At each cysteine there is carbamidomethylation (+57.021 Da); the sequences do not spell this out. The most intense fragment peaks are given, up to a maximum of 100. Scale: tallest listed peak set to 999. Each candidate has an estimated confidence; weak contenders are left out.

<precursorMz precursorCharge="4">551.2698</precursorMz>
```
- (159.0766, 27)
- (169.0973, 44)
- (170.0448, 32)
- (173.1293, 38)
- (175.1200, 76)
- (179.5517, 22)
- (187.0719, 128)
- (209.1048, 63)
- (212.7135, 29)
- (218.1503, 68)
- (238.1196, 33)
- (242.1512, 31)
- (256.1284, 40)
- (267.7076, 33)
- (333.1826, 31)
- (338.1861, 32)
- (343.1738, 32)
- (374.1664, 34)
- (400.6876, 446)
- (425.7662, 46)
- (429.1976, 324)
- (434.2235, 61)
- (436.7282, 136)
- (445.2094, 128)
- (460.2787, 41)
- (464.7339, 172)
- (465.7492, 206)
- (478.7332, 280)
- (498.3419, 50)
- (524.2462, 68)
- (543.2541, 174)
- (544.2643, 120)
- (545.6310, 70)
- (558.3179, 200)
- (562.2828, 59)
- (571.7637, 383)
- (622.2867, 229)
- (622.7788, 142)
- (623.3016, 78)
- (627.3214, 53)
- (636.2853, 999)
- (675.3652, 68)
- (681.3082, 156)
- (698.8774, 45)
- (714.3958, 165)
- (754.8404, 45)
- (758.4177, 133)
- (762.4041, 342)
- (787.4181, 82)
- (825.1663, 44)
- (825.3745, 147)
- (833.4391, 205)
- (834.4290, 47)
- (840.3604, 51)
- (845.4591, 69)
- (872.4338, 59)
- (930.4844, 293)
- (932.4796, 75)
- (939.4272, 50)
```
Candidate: RRADGEDGVEGEPASLQTADK with an M+1 precursor
Confidence in the match: 0.99
Modified residues: none; Bonds covered: 13 of 20; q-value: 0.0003; Protein match: Remodeling and spacing factor 1 (Rsf1, E9PWW9); Order taken from the database: R1-E6, A19-K21
Assignments: {"y_3": 333.1826, "y_4": 434.2235, "y_5": 562.2828, "y_6": 675.3652, "y_6^2": 338.1861, "y_7": 762.4041, "y_8": 833.4391, "y_9": 930.4844, "y_9^2": 465.7492, "y_12^2": 623.3016, "b_6^2": 343.1738, "b_7^2": 400.6876, "b_8^2": 429.1976, "b_9^2": 478.7332, "b_10^2": 543.2541, "b_11^2": 571.7637, "b_12^2": 636.2853, "y_4-NH3^2": 209.1048, "b_8-NH3": 840.3604, "b_9-NH3": 939.4272, "b_15-H2O^2": 754.8404, "internal AS": 159.0766, "internal PA": 169.0973, "internal AD": 187.0719, "internal PAS-H2O": 238.1196, "internal LQ": 242.1512, "internal PAS": 256.1284}

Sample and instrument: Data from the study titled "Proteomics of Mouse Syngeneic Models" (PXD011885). This sample is of Mus musculus origin. Sample conditions: strain: A20; tumor type: B cell lymphoma; extract: membrane-enriched fraction. Digested with trypsin. Acquisition: HCD on Q Exactive.